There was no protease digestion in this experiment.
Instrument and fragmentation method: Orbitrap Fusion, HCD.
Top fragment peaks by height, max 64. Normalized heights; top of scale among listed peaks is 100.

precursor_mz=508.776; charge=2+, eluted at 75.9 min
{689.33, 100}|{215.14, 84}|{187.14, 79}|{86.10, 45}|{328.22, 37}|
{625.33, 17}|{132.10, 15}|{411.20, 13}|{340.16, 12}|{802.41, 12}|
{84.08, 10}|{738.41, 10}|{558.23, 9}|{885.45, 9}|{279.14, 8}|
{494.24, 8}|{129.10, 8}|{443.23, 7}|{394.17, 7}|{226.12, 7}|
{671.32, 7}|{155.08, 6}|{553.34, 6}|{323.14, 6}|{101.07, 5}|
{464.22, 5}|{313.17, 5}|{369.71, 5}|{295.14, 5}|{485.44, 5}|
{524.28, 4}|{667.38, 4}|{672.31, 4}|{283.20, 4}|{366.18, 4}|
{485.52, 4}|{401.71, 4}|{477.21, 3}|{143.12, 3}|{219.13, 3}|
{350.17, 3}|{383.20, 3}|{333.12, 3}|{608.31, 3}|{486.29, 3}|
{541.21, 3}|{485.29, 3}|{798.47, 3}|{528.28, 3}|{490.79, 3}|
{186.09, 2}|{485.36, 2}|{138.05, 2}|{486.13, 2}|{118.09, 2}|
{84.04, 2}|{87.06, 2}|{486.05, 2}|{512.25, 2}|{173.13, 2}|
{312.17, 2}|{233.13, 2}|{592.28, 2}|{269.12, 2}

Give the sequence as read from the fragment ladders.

Precursor m/z 508.776, charge 2+, neutral mass 1015.537 Da.

We read the y series from the C-terminus, starting from water plus a proton (19.018):
y1 132.10: +113.08 = L/I
y2 279.14: +147.04 = M(+15.99)
y3 350.17: +71.03 = A
y4 464.22: +114.05 = N
y 592.28: +128.06 = a gap (could be Q, or A + G, in either order)
y 689.33: +97.05 = P
y 802.41: +113.08 = L/I
From the last y ion to the intact peptide (MH+): 214.13 = a gap (could be L/I + T, in either order)

For the b series, read from the N-terminus and start from a proton (1.007):
b2 215.14: +214.13 = a gap (could be L/I + T, in either order)
b3 328.22: +113.08 = L/I
b 553.34: +225.12 = a gap (could be P + Q, in either order)
b 667.38: +114.04 = N
b 738.41: +71.03 = A
b 885.45: +147.04 = M(+15.99)
Gap from the last b ion to MH+ - H2O: 113.08 = L/I

From these steps alone: (214.13 Da)LP(128.06 Da)NAM(+15.99)L. Read L as L or I.

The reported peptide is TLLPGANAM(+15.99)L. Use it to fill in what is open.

The gap of 214.13 is TL, calculated 214.132.
The gap of 128.06 is GA, calculated 128.059.
Whole peptide: calculated 1015.537 Da, measured 1015.537.

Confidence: almost certain
What each peak is: 86.10 -> immonium L/I | 87.06 -> immonium N | 132.10 -> y1 | 155.08 -> int PG | 186.09 -> int AN | 187.14 -> a2 | 215.14 -> b2 | 226.12 -> int PGA | 279.14 -> y2 | 328.22 -> b3 | 333.12 -> int NAM(+15.99) | 340.16 -> int PGAN | 350.17 -> y3 | 411.20 -> int PGANA | 464.22 -> y4 | 528.28 -> y6-64 | 553.34 -> b6 | 558.23 -> int PGANAM(+15.99) | 592.28 -> y6 | 625.33 -> y7-64 | 667.38 -> b7 | 672.31 -> y7-17 | 689.33 -> y7 | 738.41 -> b8 | 802.41 -> y8 | 885.45 -> b9